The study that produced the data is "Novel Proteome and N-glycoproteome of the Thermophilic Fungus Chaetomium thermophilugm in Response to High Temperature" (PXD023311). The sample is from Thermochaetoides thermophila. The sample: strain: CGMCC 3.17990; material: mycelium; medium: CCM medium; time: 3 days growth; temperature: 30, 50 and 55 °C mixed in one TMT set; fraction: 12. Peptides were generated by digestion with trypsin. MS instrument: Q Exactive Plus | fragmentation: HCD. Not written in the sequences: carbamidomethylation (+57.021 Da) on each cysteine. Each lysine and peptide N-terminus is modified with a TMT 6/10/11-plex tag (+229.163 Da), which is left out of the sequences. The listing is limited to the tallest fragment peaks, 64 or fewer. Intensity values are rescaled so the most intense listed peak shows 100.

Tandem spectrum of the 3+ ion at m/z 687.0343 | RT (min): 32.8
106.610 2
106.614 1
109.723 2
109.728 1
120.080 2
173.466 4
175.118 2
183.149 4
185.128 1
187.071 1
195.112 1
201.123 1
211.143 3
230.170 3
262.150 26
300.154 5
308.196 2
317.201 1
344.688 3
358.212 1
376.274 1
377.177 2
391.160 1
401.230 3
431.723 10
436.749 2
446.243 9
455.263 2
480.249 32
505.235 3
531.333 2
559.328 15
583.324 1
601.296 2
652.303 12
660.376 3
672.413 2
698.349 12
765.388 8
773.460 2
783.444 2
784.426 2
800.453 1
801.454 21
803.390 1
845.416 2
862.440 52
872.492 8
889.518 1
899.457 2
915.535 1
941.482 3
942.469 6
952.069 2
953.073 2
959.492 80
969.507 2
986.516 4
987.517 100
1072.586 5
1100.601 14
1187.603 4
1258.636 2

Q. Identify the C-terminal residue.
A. Arginine (R).

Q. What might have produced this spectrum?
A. SEIEIADLPPLFQDSR
Est. probability: 99%

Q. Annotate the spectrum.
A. 120.08 [imm(F)], 175.12 [y1], 183.15 [int(LP-28)], 185.13 [int(IA)], 187.07 [int(AD)], 195.11 [int(PP)], 211.14 [int(LP)], 230.17 [cleaved tag], 262.15 [y2], 300.15 [int(IAD)], 308.20 [int(LPP)], 317.20 [b1], 358.21 [int(PLF)], 377.18 [y3], 391.16 [int(FQD)], 431.72 [y7^2], 446.24 [b2], 455.26 [int(PPLF)], 480.25 [y8^2], 505.24 [y4], 531.33 [a3], 559.33 [b3], 583.32 [int(PPLFQ)], 601.30 [int(PLFQD)], 652.30 [y5], 698.35 [int(PPLFQD)], 765.39 [y6], 773.46 [a5], 783.44 [b5-18], 801.45 [b5], 845.42 [y7-17], 862.44 [y7], 872.49 [b6], 941.48 [y8-18], 942.47 [y8-17], 959.49 [y8], 969.51 [b7-18], 987.52 [b7], 1100.60 [b8], 1187.60 [y10], 1258.64 [y11]